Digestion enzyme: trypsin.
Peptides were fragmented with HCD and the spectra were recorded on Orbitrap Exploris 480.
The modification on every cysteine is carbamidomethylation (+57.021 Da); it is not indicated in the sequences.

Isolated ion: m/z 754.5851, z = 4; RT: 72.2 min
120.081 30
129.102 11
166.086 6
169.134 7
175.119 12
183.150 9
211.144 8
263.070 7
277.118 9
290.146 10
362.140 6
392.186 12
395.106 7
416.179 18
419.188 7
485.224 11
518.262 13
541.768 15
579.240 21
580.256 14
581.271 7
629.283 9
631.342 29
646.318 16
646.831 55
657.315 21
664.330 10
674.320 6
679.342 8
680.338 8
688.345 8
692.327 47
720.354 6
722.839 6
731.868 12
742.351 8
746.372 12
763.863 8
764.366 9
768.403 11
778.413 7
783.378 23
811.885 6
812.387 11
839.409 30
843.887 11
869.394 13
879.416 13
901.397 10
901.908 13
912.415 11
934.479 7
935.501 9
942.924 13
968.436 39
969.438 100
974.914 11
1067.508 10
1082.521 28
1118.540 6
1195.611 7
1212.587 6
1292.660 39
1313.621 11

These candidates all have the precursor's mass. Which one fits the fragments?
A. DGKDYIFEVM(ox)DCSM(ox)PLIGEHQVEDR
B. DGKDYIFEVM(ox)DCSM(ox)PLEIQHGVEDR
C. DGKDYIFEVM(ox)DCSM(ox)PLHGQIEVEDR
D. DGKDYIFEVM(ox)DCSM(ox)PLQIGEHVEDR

(A)
Matched b and y ions per candidate: 26 for A, 20 for B, 20 for C and 20 for D.

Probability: 0.99
Fragment matches:
m/z 969.438: y8
m/z 646.831: y11^2
m/z 692.327: b6
m/z 1292.660: y11
m/z 968.436: b8
m/z 120.081: F immonium
m/z 839.409: b7
m/z 1082.521: y9
m/z 783.378: y6
m/z 579.240: b5
m/z 416.179: b4
m/z 646.318: y5
m/z 541.768: y9^2
m/z 518.262: y4
m/z 869.394: y15-CH4SO^2
m/z 175.119: y1
m/z 392.186: y6^2
m/z 731.868: y13-CH4SO^2
m/z 843.887: y14^2
m/z 812.387: y14-CH4SO^2 13C
m/z 974.914: y16^2
m/z 912.415: y7
m/z 485.224: y8^2
m/z 901.397: y15^2
m/z 290.146: y2
m/z 1067.508: b9
m/z 664.330: a6
m/z 277.118: internal FE
m/z 629.283: y5-NH3
m/z 183.150: internal PL-CO
m/z 764.366: y13^2 13C
m/z 211.144: internal PL
m/z 763.863: y13^2
m/z 263.070: internal M(ox)D
m/z 1195.611: y10
m/z 395.106: internal CSM(ox)
m/z 419.188: y3
m/z 674.320: b6-H2O
m/z 720.354: y12^2
m/z 362.140: internal VM(ox)D
m/z 811.885: y14-CH4SO^2